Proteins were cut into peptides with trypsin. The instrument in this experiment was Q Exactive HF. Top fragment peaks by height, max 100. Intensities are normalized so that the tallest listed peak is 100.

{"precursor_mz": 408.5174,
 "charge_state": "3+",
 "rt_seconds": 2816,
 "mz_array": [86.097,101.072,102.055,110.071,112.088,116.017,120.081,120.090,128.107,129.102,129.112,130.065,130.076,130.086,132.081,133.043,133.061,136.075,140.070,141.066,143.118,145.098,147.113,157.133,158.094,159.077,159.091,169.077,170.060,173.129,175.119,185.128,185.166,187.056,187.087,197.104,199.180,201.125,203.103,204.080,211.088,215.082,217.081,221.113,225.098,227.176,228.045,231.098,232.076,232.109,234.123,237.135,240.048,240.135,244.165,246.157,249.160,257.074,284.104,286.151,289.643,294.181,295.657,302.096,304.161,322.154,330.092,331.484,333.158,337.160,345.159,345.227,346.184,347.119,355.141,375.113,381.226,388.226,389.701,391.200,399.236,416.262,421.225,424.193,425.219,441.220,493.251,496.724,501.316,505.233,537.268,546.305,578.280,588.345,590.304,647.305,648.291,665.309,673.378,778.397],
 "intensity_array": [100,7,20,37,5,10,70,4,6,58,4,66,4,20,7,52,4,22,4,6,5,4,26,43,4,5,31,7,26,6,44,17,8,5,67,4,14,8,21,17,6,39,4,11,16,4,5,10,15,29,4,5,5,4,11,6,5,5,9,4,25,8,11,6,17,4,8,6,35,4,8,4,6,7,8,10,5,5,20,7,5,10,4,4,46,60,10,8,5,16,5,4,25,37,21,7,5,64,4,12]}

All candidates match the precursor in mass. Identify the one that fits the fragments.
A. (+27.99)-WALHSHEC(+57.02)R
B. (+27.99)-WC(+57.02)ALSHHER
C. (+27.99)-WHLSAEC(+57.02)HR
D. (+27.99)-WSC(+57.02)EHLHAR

Answer: B

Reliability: 90%
Peak annotations: 86.097 is immonium L/I | 102.055 is immonium E | 110.071 is immonium H | 112.088 is immonium R-NH3 | 129.112 is immonium R | 133.043 is immonium C(cam) | 157.133 is int. AL-CO | 158.094 is y1-NH3 | 159.091 is immonium W | 173.129 is int. LS-CO | 175.119 is y1 | 185.128 is int. AL | 187.087 is a1 | 197.104 is int. SH-CO | 201.125 is int. LS | 204.080 is int. C(+57.02)A-CO | 215.082 is b1 | 221.113 is y3^2 | 225.098 is int. SH | 232.076 is int. C(+57.02)A | 286.151 is y2-H2O | 289.643 is y4^2 | 304.161 is y2 | 333.158 is y5^2 | 337.160 is y8^3 | 345.159 is int. C(+57.02)AL | 347.119 is a2 | 375.113 is b2 | 389.701 is y6^2 | 424.193 is y3-NH3 | 425.219 is y7^2 | 441.220 is y3 | 496.724 is y8-NH3^2 | 505.233 is y8^2 | 578.280 is y4 | 647.305 is y5-H2O | 665.309 is y5 | 778.397 is y6